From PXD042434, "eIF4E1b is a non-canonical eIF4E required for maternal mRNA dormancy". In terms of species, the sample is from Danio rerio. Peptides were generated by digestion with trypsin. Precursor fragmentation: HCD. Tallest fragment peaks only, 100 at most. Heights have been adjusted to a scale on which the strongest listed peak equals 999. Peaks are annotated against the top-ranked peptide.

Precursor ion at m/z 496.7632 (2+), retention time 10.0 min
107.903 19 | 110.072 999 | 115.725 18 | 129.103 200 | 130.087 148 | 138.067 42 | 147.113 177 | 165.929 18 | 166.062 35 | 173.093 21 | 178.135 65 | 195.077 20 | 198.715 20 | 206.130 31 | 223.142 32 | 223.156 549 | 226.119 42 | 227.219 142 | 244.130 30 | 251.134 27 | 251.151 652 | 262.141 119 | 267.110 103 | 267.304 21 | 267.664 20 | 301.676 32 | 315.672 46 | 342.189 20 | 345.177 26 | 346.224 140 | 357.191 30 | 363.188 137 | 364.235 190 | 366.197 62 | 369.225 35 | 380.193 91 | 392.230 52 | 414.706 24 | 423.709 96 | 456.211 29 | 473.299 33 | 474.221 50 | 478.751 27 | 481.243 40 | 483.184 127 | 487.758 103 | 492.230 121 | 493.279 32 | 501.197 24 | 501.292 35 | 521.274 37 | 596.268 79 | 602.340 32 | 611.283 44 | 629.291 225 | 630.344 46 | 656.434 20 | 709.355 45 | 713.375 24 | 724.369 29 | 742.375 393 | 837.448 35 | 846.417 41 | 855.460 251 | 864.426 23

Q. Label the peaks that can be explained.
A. {"147.113": "y(1) +K", "262.141": "y(2) +D", "363.188": "y(3) +T", "492.230": "y(4) +E", "629.291": "y(5) +H", "742.375": "y(6) +I", "855.460": "y(7) +L", "251.151": "b(2) +HL", "364.235": "b(3) +I", "501.292": "b(4) +H", "315.672": "b(5)²⁺ +E", "366.197": "b(6)²⁺ +T", "846.417": "b(7) +D", "423.709": "b(7)²⁺", "129.103": "y(1)-H2O", "130.087": "y(1)-NH3", "244.130": "y(2)-H2O", "345.177": "y(3)-H2O", "474.221": "y(4)-H2O", "611.283": "y(5)-H2O", "724.369": "y(6)-H2O", "837.448": "y(7)-H2O", "346.224": "b(3)-H2O", "713.375": "b(6)-H2O", "357.191": "b(6)-H2O²⁺", "414.706": "b(7)-H2O²⁺", "223.156": "a(2)", "473.299": "a(4)", "487.758": "precursor-H2O²⁺", "267.110": "internal-HE", "380.193": "internal-IHE", "481.243": "internal-IHET", "483.184": "internal-HETD", "493.279": "internal-LIHE", "110.072": "Imm-H"}

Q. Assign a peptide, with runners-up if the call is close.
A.
1) HLIHETDK, 0.99

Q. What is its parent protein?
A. Reticulocalbin 3, EF-hand calcium binding domain (rcn3, Q6IQR6), residues 272 to 279.